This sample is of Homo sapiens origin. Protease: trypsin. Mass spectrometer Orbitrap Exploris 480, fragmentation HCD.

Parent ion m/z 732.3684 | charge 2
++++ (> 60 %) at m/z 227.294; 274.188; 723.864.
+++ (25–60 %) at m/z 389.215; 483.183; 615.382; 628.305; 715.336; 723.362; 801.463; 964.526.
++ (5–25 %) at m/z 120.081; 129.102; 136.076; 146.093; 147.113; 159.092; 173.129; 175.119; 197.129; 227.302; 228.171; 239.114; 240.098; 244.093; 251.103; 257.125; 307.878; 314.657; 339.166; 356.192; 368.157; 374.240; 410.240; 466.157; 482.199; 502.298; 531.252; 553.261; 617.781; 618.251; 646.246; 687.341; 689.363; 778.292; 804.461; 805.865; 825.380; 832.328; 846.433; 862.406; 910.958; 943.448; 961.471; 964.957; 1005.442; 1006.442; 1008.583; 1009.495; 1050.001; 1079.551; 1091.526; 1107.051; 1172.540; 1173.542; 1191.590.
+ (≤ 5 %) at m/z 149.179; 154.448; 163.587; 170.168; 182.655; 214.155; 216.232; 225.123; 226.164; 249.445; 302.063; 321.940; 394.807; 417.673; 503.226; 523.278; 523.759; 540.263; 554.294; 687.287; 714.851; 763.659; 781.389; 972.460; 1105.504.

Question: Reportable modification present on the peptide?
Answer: No reportable modification.

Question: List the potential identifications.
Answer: QQQDYWLIDVR
Probability: 99%
Next best: none close

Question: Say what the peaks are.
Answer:
ion	m/z
y1	175.12
y2	274.19
y3	389.22
y4	502.30
y5	615.38
y6	801.46
y7	964.53
y8	1079.55
b2	257.13
b2-H2O	239.11
b2-NH3	240.10
b3-NH3	368.16
b4-H2O	482.20
b4-NH3	483.18
b5-NH3	646.25
b6-NH3	832.33
b9-H2O	1172.54
precursor-H2O++	723.36
QD internal	244.09
immonium Y	136.08
immonium W	159.09
precursor-H2O++ 13C	723.86
b9-H2O 13C	1173.54
Probable second peptide in the scan: YGGLHFSDQVEVFSPPGSDR (3+, m/z 732.01): y5 531.25, y6 628.31, y7 715.34, y8 862.41, y9 961.47, b9 1005.44